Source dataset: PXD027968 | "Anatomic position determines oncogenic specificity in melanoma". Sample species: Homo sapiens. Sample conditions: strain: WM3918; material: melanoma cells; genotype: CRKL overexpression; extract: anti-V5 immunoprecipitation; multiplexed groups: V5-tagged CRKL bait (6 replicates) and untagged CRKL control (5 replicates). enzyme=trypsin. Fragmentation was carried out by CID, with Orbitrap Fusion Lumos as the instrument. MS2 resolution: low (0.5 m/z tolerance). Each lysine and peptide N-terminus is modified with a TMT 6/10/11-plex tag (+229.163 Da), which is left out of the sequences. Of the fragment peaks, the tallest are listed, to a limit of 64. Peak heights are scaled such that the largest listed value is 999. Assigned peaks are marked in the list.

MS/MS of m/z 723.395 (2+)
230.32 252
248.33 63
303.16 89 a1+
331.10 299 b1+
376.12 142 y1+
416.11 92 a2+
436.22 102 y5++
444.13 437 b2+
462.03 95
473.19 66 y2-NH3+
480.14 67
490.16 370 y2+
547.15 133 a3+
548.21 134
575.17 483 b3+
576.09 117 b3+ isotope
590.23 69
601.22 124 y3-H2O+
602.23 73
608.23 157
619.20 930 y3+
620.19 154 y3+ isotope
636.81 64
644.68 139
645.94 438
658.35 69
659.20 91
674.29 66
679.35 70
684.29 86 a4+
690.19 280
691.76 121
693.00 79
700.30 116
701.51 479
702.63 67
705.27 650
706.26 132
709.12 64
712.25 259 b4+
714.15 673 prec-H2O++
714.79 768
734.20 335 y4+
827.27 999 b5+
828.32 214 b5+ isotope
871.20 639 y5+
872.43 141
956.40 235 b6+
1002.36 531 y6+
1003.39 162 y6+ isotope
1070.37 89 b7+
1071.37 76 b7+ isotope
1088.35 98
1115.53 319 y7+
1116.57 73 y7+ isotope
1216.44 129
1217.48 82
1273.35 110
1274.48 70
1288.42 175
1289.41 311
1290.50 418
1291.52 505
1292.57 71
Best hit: TIMHDENK
Confidence in the match: secure
Modifications: only the fixed ones
Elemental formula: C56[13C]8H106N14[15N]2O19S
Calculated monoisotopic mass: 1444.7750 Da
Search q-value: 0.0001
Observed mass: 1444.775 Da
Order taken from the database: none